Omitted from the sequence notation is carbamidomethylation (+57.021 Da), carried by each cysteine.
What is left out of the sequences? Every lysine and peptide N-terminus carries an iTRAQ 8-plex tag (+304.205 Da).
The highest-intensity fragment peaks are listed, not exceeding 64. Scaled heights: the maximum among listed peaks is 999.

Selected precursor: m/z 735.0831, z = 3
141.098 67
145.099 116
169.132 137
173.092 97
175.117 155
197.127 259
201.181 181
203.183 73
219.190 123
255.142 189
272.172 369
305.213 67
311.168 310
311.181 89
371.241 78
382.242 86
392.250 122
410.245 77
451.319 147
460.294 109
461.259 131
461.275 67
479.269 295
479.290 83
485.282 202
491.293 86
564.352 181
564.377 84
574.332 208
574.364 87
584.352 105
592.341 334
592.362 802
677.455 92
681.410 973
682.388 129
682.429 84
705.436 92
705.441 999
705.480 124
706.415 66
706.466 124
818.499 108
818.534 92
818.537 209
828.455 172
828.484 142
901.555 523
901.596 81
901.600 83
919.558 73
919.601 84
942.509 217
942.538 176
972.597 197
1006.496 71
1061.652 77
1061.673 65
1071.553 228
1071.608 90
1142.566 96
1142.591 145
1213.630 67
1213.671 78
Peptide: SSLIITAAAENFPVNVPR
Probability correct: 99%
Formula: C92[13C]7H163N26[15N]O29
Theoretical neutral mass: 2202.2315 Da
Intensity explained: 61%
Backbone bonds with an ion: 16 of 17
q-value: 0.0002
Neutral mass: 2202.227 Da
Stretches of unproven order: T6-A7
Annotation:
- 175.12: y1
- 272.17: y2
- 371.24: y3
- 485.28: y4
- 584.35: y5
- 681.41: y6
- 828.48: y7
- 942.51: y8
- 1071.55: y9
- 1142.59: y10
- 1213.63: y11
- 392.25: b1
- 479.27: b2
- 592.36: b3
- 705.44: b4
- 818.53: b5
- 1061.65: b8
- 255.14: y2-NH3
- 461.26: b2-H2O
- 901.56: b6-H2O
- 972.60: b7-H2O
- 564.38: a3
- 677.46: a4
- 169.13: internal PV-CO
- 173.09: internal TA
- 197.13: internal PV
- 305.21: intact tag

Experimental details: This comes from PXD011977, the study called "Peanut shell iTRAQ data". The sample is from Arachis hypogaea. Recorded for this sample: run type: fraction series; material: shell; extract: high-pH reversed-phase peptide fraction; itraq channels: mixed treatment conditions. Digestion protease: trypsin. Instrument | TripleTOF 5600.